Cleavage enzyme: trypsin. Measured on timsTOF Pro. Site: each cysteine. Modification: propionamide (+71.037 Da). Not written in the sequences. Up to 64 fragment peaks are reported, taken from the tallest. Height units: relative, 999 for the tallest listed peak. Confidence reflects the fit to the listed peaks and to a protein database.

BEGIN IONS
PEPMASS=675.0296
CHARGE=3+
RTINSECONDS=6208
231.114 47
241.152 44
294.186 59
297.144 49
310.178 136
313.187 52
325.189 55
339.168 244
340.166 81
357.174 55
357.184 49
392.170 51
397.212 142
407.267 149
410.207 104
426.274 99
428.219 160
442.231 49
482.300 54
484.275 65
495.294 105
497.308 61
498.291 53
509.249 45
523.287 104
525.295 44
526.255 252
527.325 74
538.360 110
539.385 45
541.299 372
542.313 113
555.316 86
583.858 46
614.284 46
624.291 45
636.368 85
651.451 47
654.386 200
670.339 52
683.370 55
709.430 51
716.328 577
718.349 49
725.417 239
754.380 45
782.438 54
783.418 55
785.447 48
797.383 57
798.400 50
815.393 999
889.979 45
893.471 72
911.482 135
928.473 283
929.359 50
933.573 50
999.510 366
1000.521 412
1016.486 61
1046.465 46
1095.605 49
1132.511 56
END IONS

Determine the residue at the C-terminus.
K, that is, lysine.

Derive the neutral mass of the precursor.
The calculation (m/z − 1.00728) × 3 returns 2022.067 Da.

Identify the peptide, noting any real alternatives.
1) EVQALIAEGIALVW(kyn)ESYK [90%]

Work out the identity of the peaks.
815.393 → y6
716.328 → y5
1000.521 → y8 isotope
541.299 → b5
999.510 → y8
928.473 → y7
526.255 → y4
339.168 → b3-H2O
725.417 → b7
654.386 → b6
428.219 → b4
397.212 → y3
310.178 → y2
911.482 → b9
523.287 → b5-H2O
410.207 → b4-H2O
426.274 → int QALI
636.368 → b6-H2O
893.471 → b9-H2O
797.383 → y6-H2O
357.174 → b3
313.187 → int QAL
1095.605 → b11

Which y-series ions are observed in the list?
y2, y3, y4, y5, y6, y7 and y8.

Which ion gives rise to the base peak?
m/z 815.393 is identified as y6, representing the last 6 residues (VWESYK), charge 1+.